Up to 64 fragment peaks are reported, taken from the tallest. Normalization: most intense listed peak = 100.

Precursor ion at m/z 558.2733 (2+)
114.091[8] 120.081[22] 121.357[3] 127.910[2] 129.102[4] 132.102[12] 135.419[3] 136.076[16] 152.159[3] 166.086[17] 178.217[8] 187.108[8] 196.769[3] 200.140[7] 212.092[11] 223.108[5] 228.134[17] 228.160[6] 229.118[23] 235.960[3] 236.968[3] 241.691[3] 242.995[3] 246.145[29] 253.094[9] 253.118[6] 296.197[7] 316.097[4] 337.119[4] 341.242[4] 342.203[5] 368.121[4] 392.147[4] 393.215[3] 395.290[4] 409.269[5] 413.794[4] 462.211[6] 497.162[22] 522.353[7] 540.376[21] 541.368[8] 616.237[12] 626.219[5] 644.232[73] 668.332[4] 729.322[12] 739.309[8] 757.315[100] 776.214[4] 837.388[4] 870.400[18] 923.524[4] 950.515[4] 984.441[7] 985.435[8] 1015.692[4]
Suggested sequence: DHDEFIINL (confidence 0.99)
Monoisotopic mass: 1114.5295 Da
Precursor mass error: +2.3 ppm
Backbone bonds with an ion: 7 of 8
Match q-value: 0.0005
Protein match: Cytoplasmic dynein 2 heavy chain 1 (DYNC2H1, Q8NCM8)
Location: 2184-2192
Protein's organism: Homo sapiens
Precursor neutral mass: 1114.532 Da
Order not fixed by the main ion series: D1-H2
Fragment annotation:
114.091[8] [y1-H2O] 120.081[22] [immonium F] 121.357[3] [n/a] 127.910[2] [n/a] 129.102[4] [n/a] 132.102[12] [y1] 135.419[3] [n/a] 136.076[16] [n/a] 152.159[3] [n/a] 166.086[17] [n/a] 178.217[8] [n/a] 187.108[8] [n/a] 196.769[3] [n/a] 200.140[7] [n/a] 212.092[11] [n/a] 223.108[5] [n/a] 228.134[17] [y2-H2O] 228.160[6] [n/a] 229.118[23] [y2-NH3] 235.960[3] [n/a] 236.968[3] [n/a] 241.691[3] [n/a] 242.995[3] [n/a] 246.145[29] [y2] 253.094[9] [b2] 253.118[6] [n/a] 296.197[7] [n/a] 316.097[4] [n/a] 337.119[4] [n/a] 341.242[4] [n/a] 342.203[5] [y3-NH3] 368.121[4] [b3] 392.147[4] [internal DEF] 393.215[3] [n/a] 395.290[4] [n/a] 409.269[5] [n/a] 413.794[4] [n/a] 462.211[6] [n/a] 497.162[22] [b4] 522.353[7] [n/a] 540.376[21] [n/a] 541.368[8] [n/a] 616.237[12] [a5] 626.219[5] [b5-H2O] 644.232[73] [b5] 668.332[4] [n/a] 729.322[12] [a6] 739.309[8] [b6-H2O] 757.315[100] [b6] 776.214[4] [n/a] 837.388[4] [n/a] 870.400[18] [b7] 923.524[4] [n/a] 950.515[4] [n/a] 984.441[7] [b8] 985.435[8] [n/a] 1015.692[4] [n/a]

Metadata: Sample: Homo sapiens. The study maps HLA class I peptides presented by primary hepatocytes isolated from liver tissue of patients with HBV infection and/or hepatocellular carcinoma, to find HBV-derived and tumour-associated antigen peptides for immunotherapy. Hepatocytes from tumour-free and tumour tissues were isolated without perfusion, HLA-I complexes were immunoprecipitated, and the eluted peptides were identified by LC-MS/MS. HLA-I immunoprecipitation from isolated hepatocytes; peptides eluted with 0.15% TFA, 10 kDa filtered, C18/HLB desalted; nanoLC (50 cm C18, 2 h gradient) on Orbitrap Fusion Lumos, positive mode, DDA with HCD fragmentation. Sample details: extract: HLA-I bound peptides (immunoprecipitation). The peptides were measured without protease digestion. How were the spectra acquired? On Orbitrap Fusion Lumos, using HCD.